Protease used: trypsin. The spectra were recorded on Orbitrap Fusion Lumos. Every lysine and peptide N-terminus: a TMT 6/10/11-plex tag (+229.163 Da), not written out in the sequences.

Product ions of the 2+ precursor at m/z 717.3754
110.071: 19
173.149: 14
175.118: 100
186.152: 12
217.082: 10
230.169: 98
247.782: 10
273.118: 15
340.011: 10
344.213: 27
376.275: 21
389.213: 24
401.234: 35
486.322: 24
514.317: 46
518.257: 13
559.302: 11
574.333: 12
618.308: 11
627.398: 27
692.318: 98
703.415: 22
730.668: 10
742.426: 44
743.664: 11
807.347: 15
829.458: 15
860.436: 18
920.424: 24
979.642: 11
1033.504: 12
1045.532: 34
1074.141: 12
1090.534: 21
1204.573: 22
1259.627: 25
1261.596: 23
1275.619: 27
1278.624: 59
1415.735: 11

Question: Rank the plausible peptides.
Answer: NGILDSSEVDR
Reliability: 0.99

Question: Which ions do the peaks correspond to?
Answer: 175.12 y(1); 217.08 internal-SE; 230.17 cleaved tag; 273.12 y(2)-NH3; 344.21 b(1); 389.21 y(3); 401.23 b(2); 486.32 a(3); 514.32 b(3); 518.26 y(4); 627.40 b(4); 692.32 y(6); 742.43 b(5); 807.35 y(7); 829.46 b(6); 920.42 y(8); 1033.50 y(9); 1045.53 b(8); 1090.53 y(10); 1259.63 b(10)

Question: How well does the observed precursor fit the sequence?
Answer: Compared with the calculated m/z (717.3753), the error amounts to +0.1 ppm.

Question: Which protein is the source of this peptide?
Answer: Diacylglycerol kinase (DGKA, A0A8C0NMJ1), residues 264 to 274.